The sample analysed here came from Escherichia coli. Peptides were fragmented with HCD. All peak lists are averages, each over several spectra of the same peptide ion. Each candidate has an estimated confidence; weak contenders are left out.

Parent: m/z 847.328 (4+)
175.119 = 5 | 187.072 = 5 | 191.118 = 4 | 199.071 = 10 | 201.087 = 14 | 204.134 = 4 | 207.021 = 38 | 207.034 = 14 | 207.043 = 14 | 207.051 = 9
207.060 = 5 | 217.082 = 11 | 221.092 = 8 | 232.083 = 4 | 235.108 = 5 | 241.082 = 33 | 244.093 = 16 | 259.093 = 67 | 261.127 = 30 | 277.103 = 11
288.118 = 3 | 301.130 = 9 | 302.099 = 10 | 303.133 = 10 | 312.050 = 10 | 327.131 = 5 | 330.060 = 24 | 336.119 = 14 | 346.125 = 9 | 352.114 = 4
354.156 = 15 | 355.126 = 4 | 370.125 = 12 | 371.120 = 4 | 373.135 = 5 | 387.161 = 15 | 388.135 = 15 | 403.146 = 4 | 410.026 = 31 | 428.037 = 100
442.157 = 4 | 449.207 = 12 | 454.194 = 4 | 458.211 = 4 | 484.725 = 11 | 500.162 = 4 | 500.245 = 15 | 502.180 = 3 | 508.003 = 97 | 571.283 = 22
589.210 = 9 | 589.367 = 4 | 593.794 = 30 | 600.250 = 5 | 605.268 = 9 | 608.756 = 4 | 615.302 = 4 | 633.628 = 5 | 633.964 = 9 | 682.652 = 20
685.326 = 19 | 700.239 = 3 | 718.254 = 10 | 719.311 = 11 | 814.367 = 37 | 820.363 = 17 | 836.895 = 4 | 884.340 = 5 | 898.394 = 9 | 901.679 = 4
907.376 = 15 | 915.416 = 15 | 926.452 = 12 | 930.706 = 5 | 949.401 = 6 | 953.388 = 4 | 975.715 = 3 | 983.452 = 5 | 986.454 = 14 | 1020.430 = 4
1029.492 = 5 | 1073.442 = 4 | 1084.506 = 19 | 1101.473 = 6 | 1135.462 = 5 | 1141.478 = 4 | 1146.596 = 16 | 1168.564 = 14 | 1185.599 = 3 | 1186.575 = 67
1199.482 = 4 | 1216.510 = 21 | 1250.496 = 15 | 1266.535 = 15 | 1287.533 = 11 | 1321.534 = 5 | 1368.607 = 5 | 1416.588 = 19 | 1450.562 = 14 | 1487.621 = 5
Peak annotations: 204.13 (y2), 221.09 (b2), 336.12 (b3), 589.21 (b11²⁺), 907.38 (b9-H2O)
Top candidate: YGDQAMAGMDHSQMMGHMGHGN(deam)M(ox)NHMNHGGK - unlikely; YGDQAMAGMDHSQMMGHMGHGN(deam)MNHM(ox)NHGGK - unlikely; YGDQAMAGMDHSQMMGHM(ox)GHGNMN(deam)HMNHGGK - unlikely; YGDQAMAGMDHSQMMGHM(ox)GHGN(deam)MNHMNHGGK - unlikely